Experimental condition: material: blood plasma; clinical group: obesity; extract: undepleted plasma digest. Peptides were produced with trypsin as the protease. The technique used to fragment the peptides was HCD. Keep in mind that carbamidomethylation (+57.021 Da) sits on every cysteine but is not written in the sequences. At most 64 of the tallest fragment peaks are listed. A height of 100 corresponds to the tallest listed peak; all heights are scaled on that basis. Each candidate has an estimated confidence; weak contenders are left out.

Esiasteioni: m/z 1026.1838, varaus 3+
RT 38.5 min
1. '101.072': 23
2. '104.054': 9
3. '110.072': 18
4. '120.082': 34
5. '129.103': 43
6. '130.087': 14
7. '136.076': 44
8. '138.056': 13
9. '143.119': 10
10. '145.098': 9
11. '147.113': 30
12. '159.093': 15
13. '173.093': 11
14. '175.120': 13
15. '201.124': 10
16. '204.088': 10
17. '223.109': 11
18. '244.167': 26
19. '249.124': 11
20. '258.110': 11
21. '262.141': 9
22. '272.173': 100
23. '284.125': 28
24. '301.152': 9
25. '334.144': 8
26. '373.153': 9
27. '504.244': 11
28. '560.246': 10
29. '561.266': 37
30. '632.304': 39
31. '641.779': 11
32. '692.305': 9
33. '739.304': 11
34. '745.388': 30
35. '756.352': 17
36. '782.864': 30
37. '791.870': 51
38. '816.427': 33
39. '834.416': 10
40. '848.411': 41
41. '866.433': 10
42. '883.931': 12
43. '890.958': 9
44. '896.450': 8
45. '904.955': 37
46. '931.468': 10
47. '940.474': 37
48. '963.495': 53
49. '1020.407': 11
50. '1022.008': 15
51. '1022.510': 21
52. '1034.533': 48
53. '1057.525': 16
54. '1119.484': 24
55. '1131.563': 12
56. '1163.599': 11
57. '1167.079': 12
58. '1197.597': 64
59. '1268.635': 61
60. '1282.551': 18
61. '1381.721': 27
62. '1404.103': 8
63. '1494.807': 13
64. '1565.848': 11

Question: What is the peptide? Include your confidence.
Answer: TAQEGDHGSHVYTKALLAYAFALAGNQDK
ID confidence: 0.99

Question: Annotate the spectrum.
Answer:
101.072 → immonium Q
110.072 → immonium H
120.082 → immonium F
129.103 → y1-H2O
130.087 → y1-NH3
136.076 → immonium Y
145.098 → a2
147.113 → y1
173.093 → b2
258.110 → internal-QE
262.141 → y2
284.125 → b3-NH3
301.152 → b3
504.244 → y4
560.246 → b11^2
561.266 → y5
632.304 → y6
641.779 → b12^2
692.305 → b13^2
739.304 → b7
745.388 → y7
756.352 → b14^2
782.864 → b15-H2O^2
791.870 → b15^2
816.427 → y8
848.411 → b16^2
896.450 → b17-NH3^2
904.955 → b17^2
931.468 → b18-H2O^2
940.474 → b18^2
963.495 → y9
1022.008 → b19^2
1022.510 → b19^2 isotope
1034.533 → y10
1057.525 → b20^2
1119.484 → b11
1197.597 → y11
1268.635 → y12
1282.551 → b12
1381.721 → y13
1494.807 → y14
1565.848 → y15

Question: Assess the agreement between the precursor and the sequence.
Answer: Computed m/z 1026.1756, giving +8.0 ppm error.

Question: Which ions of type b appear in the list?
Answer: b2, b3, b7, b11, b12, b13, b14, b15, b16, b17, b18, b19 and b20.